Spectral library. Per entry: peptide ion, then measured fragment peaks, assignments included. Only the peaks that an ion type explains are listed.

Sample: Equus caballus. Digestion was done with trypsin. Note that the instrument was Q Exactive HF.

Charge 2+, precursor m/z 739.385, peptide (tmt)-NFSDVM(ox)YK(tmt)
mz 120.081, y 0.091, id imm. F; mz 230.170, y 0.692, id intact tag; mz 316.218, y 0.084, id a1; mz 344.213, y 0.227, id b1; mz 376.275, y 0.222, id y1; mz 463.286, y 0.095, id a2; mz 491.281, y 0.097, id b2; mz 539.339, y 0.121, id y2; mz 578.312, y 0.049, id b3; mz 622.376, y 0.160, id y3-CH4SO;
mz 665.344, y 0.039, id a4; mz 686.371, y 0.027, id y3; mz 693.340, y 0.394, id b4; mz 707.392, y 1.000, id p-CH4SO^2; mz 721.445, y 0.138, id y4-CH4SO; mz 764.413, y 0.175, id a5; mz 792.408, y 0.118, id b5; mz 836.473, y 0.043, id y5-CH4SO; mz 875.445, y 0.077, id b6-CH4SO; mz 923.503, y 0.075, id y6-CH4SO;
mz 1038.511, y 0.029, id b7-CH4SO; mz 1070.572, y 0.066, id y7-CH4SO
Estimated probability: 99%